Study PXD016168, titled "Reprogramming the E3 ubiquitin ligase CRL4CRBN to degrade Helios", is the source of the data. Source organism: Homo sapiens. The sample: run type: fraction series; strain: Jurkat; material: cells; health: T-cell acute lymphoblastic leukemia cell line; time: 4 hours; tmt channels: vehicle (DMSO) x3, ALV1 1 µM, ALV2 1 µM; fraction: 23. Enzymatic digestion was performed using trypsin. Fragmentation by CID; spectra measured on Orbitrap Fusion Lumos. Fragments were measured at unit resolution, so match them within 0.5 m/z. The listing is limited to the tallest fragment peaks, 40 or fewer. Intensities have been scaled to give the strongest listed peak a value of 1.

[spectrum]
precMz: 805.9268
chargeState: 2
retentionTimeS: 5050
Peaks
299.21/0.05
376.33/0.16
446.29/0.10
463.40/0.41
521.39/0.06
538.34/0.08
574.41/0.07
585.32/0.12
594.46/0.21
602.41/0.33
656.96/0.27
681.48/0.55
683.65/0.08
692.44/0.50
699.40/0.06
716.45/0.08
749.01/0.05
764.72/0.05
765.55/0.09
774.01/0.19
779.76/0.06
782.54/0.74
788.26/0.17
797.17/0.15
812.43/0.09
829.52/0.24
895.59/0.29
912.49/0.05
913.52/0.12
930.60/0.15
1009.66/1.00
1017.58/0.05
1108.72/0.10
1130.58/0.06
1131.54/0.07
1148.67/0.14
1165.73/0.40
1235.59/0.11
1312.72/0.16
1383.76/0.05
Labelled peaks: 1009.66 [y7], 782.54 [y5], 681.48 [y4], 692.44 [y11^2], 463.40 [y2], 1165.73 [y9], 602.41 [b6], 895.59 [y6], 656.96 [y10^2], 829.52 [b8], 594.46 [y3], 376.33 [y1], 1312.72 [y10], 797.17 [precursor-H2O^2], 930.60 [b9], 1148.67 [b11], 585.32 [b6-NH3], 913.52 [b9-NH3], 1235.59 [b12], 1108.72 [y8], 446.29 [b4], 765.55 [y5-NH3], 812.43 [b8-NH3], 683.65 [y11-H2O^2], 716.45 [b7], 1131.54 [b11-NH3], 699.40 [b7-NH3], 1130.58 [b11-H2O], 912.49 [b9-H2O], 1383.76 [y11], 749.01 [y12^2], 1017.58 [b10], 299.21 [b3]
ID: NLAM[+15.9949]GVNLTSMSK[+229.1629] - near certain
Formula: C64[13C]4H120N17[15N]O22S2
Theoretical neutral mass: 1609.8371 Da
Mass error: +1.2 ppm
Intensity explained: 91%
Bonds covered: 12 of 12
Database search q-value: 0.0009
Neutral mass: 1609.839 Da
Stretches of unproven order: none